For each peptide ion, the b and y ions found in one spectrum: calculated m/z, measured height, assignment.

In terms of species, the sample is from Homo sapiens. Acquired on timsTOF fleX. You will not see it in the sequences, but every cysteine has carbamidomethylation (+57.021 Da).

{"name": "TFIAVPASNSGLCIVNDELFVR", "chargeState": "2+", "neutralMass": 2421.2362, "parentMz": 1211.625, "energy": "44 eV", "ions": [[362.207, 1000, "b3"], [1431.730, 701, "b14"], [433.245, 688, "b4"], [421.256, 597, "y3"], [778.409, 571, "y6"], [700.403, 532, "b7"], [988.510, 532, "b10"], [1158.615, 390, "b12"], [892.452, 312, "y7"], [532.313, 273, "b5"], [901.478, 260, "b9"], [991.521, 117, "y8"], [1434.741, 117, "y12"]]}

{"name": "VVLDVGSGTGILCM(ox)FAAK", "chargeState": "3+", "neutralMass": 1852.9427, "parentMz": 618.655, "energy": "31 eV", "ions": [[1127.559, 1000, "y10"], [743.321, 922, "y6"], [526.324, 672, "b5"], [727.398, 578, "b8"], [969.490, 391, "y8"], [885.468, 312, "b10"]]}

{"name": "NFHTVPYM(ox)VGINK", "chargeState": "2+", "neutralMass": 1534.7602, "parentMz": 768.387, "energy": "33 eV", "ions": [[431.261, 1000, "y4"], [599.294, 1000, "b5"], [937.481, 819, "y8"], [1162.535, 694, "b10"], [696.346, 681, "b6"], [1036.550, 611, "y9"], [530.330, 583, "y5"], [1137.597, 403, "y10"], [399.178, 375, "b3"], [859.410, 125, "b7"], [1006.445, 125, "b8"], [1275.619, 125, "b11"]]}

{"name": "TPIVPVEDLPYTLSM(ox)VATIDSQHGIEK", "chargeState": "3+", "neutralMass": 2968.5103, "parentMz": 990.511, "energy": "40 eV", "ions": [[312.192, 1000, "b3"], [446.261, 724, "y4"], [1003.499, 671, "y18++"], [411.260, 592, "b4"], [913.437, 566, "y8"], [1438.783, 421, "b13"], [1026.521, 408, "y9"], [1280.136, 276, "y23++"], [964.535, 145, "b9"]]}

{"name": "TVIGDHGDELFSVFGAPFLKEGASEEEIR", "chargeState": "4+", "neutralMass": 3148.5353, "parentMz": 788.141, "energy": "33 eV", "ions": [[890.449, 1000, "y16++"], [816.915, 676, "y15++"], [787.878, 533, "b15++"], [519.249, 505, "b10++"], [939.983, 461, "y17++"], [752.886, 423, "y13++"], [417.246, 396, "y3"], [636.299, 346, "b12++"], [983.499, 346, "y18++"], [762.363, 335, "y6"], [1057.034, 324, "y19++"], [685.833, 313, "b13++"], [592.783, 308, "b11++"], [833.400, 308, "y7"], [823.396, 302, "b16++"], [890.421, 280, "y8"], [704.359, 258, "y12++"], [1271.590, 253, "b12"], [924.406, 209, "b9"], [546.288, 181, "y4"], [1037.490, 176, "b10"], [788.404, 143, "y14++"], [1184.558, 55, "b11"], [1019.464, 49, "y9"], [1370.659, 49, "b13"]]}

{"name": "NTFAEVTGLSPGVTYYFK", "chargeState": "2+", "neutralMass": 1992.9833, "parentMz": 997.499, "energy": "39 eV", "ions": [[974.498, 1000, "y8"], [662.314, 841, "b6"], [933.468, 654, "b9"], [763.362, 630, "b7"], [1061.530, 541, "y9"], [721.356, 504, "y5"], [434.203, 500, "b4"], [563.246, 496, "b5"], [620.308, 468, "y4"], [1020.500, 431, "b10"], [1231.636, 366, "y11"], [1332.683, 366, "y12"], [1174.614, 211, "y10"], [457.245, 199, "y3"], [820.424, 106, "y6"], [820.384, 98, "b8"], [877.445, 98, "y7"], [1537.753, 94, "b15"], [1560.794, 89, "y14"], [1431.752, 73, "y13"], [1273.642, 53, "b13"], [1631.832, 41, "y15"]]}

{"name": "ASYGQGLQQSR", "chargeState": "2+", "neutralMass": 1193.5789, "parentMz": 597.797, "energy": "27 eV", "ions": [[873.454, 1000, "y8"], [631.352, 652, "y5"], [688.374, 557, "y6"], [816.432, 391, "y7"], [677.325, 374, "b7"], [805.384, 348, "b8"]]}

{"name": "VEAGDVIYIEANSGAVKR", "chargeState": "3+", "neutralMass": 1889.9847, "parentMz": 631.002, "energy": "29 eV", "ions": [[831.944, 1000, "y16++"], [604.325, 915, "y11++"], [767.915, 877, "y14++"], [357.177, 698, "b4"], [731.416, 688, "y7"], [796.426, 651, "y15++"], [896.465, 632, "y17++"], [472.204, 538, "b5"], [1044.580, 528, "y10"], [660.867, 490, "y12++"], [847.420, 377, "b8"], [802.453, 330, "y8"], [617.373, 255, "y6"], [1207.643, 217, "y11"], [300.155, 208, "b3"], [931.496, 189, "y9"]]}

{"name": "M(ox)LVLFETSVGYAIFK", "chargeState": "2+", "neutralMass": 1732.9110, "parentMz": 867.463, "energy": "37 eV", "ions": [[1114.578, 1000, "y10"], [407.265, 904, "y3"], [620.348, 904, "b5"], [797.456, 808, "y7"], [884.488, 794, "y8"], [985.535, 794, "y9"], [1261.646, 781, "y11"], [360.195, 767, "b3"], [850.438, 753, "b7"], [261.127, 699, "b2"], [641.366, 699, "y5"], [1374.730, 699, "y12"], [698.387, 616, "y6"], [473.279, 562, "b4"], [749.390, 534, "b6"], [1327.660, 493, "b12"], [1093.560, 356, "b10"], [937.470, 329, "b8"]]}

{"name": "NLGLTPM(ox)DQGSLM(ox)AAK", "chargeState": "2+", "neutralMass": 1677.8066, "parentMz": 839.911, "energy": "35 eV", "ions": [[743.376, 1000, "b7"], [693.360, 852, "y7"], [436.222, 838, "y4"], [1180.534, 703, "y11"], [499.287, 662, "b5"], [1043.483, 648, "b10"], [936.445, 595, "y9"], [398.240, 527, "b4"], [285.156, 473, "b3"], [858.403, 473, "b8"], [986.461, 459, "b9"]]}

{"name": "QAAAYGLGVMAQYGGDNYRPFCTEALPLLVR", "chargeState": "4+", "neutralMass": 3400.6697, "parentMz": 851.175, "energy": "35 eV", "ions": [[675.346, 1000, "b7"], [831.436, 953, "b9"], [786.440, 852, "y13++"], [993.960, 815, "b19++"], [1039.528, 815, "y18++"], [1042.486, 806, "b20++"], [500.355, 759, "y4"], [708.389, 648, "y12++"], [1011.620, 629, "y9"], [597.408, 620, "y5"], [1185.089, 574, "y20++"], [1011.017, 528, "y17++"], [1121.060, 454, "y19++"], [962.476, 417, "b10"], [1246.560, 389, "b23++"], [1220.608, 379, "y21++"], [1161.572, 370, "b12"], [732.367, 296, "b8"], [710.492, 231, "y6"], [1033.514, 222, "b11"], [982.507, 93, "y16++"], [781.529, 83, "y7"]]}

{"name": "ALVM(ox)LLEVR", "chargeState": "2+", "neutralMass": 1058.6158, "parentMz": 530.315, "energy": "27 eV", "ions": [[629.398, 1000, "y5"], [284.197, 840, "b3"], [776.433, 724, "y6"], [274.187, 713, "y2"], [516.314, 649, "y4"], [431.232, 617, "b4"], [885.511, 575, "b8"], [403.230, 521, "y3"], [875.502, 394, "y7"], [786.443, 330, "b7"], [544.316, 277, "b5"], [185.128, 96, "b2"]]}